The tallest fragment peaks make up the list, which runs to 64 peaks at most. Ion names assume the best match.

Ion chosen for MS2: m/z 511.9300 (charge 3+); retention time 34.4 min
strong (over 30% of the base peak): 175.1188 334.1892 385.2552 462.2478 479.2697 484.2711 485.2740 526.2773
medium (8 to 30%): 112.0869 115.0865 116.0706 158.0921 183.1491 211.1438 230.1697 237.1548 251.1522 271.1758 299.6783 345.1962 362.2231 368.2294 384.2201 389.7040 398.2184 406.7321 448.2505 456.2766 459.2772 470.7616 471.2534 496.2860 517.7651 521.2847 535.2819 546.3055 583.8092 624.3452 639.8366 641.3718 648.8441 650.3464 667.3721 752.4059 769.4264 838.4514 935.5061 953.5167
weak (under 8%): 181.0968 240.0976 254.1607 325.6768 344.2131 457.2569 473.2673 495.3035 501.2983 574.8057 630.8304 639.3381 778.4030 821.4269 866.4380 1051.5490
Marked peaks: 175.12 y1, 385.26 y3, 641.37 y5, 769.43 y6, 345.20 b1, 501.30 b2, 251.15 b2^2+, 299.68 b3^2+, 158.09 y1-NH3, 271.18 y2-NH3, 368.23 y3-NH3, 495.30 y4-H2O, 496.29 y4-NH3, 624.35 y5-NH3, 752.41 y6-NH3, 838.45 y7-H3PO4, 935.51 y8-H3PO4, 546.31 y9-H3PO4^2+, 484.27 b2-NH3, 667.37 b4-H3PO4, 334.19 b4-H3PO4^2+, 398.22 b5-H3PO4^2+, 462.25 b6-H3PO4^2+, 1051.55 b7-H3PO4, 526.28 b7-H3PO4^2+, 574.81 b8-H3PO4^2+, 479.27 parent-H3PO4^3+, 183.15 int PL-CO, 211.14 int PL, 254.16 int RP, 112.09 imm(R-NH3), 230.17 cleaved tag
Ranked matches:
  [TMT6plex]-DRPS[Phospho]QQQPLR, probability 99%
Mods: a TMT 6/10/11-plex tag on the N-terminus and phosphorylation on S4
Molecular formula: C58[13C]4H106N20[15N]O22P
Calculated mass: 1532.7663 Da
Share of listed intensity explained: 65%
Bond coverage: 7 of 9
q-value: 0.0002
Protein's organism: Homo sapiens
Neutral mass: 1532.768 Da

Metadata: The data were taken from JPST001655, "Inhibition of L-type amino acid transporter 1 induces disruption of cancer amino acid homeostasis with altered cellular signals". The sample was obtained from Homo sapiens. Phosphoproteomics of three human biliary tract cancer cell lines treated briefly with the LAT1 inhibitor JPH203 versus untreated controls. Cells were treated for 15 or 30 minutes to find immediate phosphorylation signaling changes. Conditions of this sample: material: biliary tract cancer cells; strain: KKU-100; time: 30 min; extract: Fe(III)-IMAC phosphopeptide enrichment. Cleaved with trypsin. The measurements were made on Q Exactive.